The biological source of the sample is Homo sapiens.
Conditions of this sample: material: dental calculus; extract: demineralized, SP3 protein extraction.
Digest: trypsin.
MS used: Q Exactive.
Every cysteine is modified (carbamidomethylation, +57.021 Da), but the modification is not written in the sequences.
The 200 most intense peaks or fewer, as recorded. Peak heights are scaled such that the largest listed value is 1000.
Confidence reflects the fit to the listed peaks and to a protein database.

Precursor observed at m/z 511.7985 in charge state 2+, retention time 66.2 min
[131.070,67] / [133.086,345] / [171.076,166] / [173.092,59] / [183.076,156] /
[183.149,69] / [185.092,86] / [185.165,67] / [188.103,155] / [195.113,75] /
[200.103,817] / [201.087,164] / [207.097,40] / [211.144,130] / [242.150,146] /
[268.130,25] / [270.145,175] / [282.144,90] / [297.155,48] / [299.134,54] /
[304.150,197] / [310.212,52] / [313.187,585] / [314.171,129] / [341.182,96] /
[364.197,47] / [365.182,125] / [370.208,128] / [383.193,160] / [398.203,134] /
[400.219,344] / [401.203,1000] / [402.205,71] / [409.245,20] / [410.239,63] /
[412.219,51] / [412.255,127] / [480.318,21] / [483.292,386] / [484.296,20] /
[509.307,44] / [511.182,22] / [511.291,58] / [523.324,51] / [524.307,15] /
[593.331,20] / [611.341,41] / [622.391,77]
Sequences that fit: {"AQLVPLPPST": "99%"}
Modified residues: none; Precursor error: +1.6 ppm; Precursor neutral mass: 1021.582 Da; Termini: one end was not made by the enzyme; Order taken from the database: A1-Q2, S9-T10
Matched peaks: b2-NH3 (183.076), internal PL-CO (183.149), internal PS (185.092), internal PP (195.113), b2 (200.103), y2 (207.097), internal PL (211.144), internal QL (242.150), internal PPS (282.144), y3 (304.150), internal LVP (310.212), b3 (313.187), y4-H2O (383.193), y4 (401.203), y4 isotope (402.205), b4 (412.255), b5 (509.307), y6-H2O (593.331), y6 (611.341), b6 (622.391)